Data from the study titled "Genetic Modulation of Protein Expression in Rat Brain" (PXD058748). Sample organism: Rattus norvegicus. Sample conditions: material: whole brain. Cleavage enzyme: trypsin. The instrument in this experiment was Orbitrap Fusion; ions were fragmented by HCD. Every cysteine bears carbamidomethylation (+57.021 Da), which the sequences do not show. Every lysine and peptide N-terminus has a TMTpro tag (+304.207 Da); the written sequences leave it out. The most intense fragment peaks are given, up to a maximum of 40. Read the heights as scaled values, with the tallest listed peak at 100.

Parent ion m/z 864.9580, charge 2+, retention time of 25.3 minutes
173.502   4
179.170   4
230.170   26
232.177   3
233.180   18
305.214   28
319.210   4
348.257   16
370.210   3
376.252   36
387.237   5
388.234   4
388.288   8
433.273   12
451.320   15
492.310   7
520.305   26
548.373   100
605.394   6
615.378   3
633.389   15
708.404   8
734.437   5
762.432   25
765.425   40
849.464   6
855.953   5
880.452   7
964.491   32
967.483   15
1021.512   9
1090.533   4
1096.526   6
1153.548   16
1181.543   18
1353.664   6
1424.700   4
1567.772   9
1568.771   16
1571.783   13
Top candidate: AGSLESDGCPK [confident, 99%]
Calculated monoisotopic mass: 1727.9009 Da; Error: +0.3 ppm; Cleavages seen: 10 of 10; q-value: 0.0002; Source protein: Methyl-CpG-binding protein 2 (Mecp2, Q00566); Protein's organism: Rattus norvegicus; Observed mass: 1727.901 Da
Fragment ions:
305.214,whole tag
348.257,a1
376.252,b1
433.273,b2
451.320,y1
492.310,a3
520.305,b3
548.373,y2
605.394,a4
615.378,b4-18
633.389,b4
708.404,y3
734.437,a5
762.432,b5
765.425,y4
849.464,b6
855.953,precursor-18^2+
880.452,y5
964.491,b7
967.483,y6
1021.512,b8
1096.526,y7
1153.548,a9
1181.543,b9
1353.664,y10